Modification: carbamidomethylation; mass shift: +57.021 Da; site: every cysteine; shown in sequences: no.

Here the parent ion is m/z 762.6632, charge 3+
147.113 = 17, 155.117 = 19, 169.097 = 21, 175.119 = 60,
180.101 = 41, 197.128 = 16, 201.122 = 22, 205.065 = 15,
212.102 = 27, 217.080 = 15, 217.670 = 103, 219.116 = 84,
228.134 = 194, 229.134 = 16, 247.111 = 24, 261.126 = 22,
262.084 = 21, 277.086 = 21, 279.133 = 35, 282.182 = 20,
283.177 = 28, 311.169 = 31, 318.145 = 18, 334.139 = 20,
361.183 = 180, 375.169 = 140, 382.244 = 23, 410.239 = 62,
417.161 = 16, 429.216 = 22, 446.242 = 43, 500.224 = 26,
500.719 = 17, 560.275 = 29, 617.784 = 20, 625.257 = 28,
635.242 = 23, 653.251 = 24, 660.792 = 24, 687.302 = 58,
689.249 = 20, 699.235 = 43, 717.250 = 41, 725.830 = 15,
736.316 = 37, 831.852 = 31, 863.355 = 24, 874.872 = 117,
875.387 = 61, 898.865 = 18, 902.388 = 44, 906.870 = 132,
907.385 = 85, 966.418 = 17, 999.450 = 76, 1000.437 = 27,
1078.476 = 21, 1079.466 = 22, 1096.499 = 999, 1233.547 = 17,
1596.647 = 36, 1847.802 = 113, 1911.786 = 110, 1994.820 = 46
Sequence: GGLM(ox)VSEM(ox)ESHPPSQGPGDGER
Probability correct: 99%
Modifications: oxidation on M4 and oxidation on M8
Precursor mass error: -0.5 ppm
Matched intensity: 73%
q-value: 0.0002
Fragment assignments: 1096.499 (y11), 228.134 (b3), 361.183 (y3), 375.169 (b4), 906.870 (y17(2+)), 874.872 (y17-CH4SO(2+)), 1847.802 (y18-CH4SO), 1911.786 (y18), 219.116 (M(ox)V-CO internal), 999.450 (y10), 410.239 (b5-CH4SO), 175.119 (y1), 687.302 (y7), 902.388 (y9), 736.316 (b14(2+)), 1596.647 (y15), 311.169 (b4-CH4SO), 212.102 (GPG internal), 500.224 (y10(2+)), 247.111 (M(ox)V internal), 660.792 (y13(2+)), 863.355 (y16(2+)), 1079.466 (y11-NH3), 261.126 (LM(ox) internal), 1078.476 (y11-H2O), 277.086 (EM(ox) internal), 334.139 (M(ox)VS internal), 318.145 (GLM(ox) internal), 1233.547 (y12), 217.080 (SE internal)

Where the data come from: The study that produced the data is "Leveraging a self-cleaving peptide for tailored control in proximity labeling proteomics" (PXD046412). The sample is from Homo sapiens. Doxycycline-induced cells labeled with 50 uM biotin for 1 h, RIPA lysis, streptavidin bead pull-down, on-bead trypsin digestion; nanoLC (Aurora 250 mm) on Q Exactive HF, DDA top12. Experimental condition: material: cells; extract: streptavidin pull-down of biotinylated proteins. The proteins underwent trypsin digestion. Which instrument? Q Exactive HF. These are deconvoluted peaks, so an ion of higher charge, the precursor included, can appear at its 1+ m/z.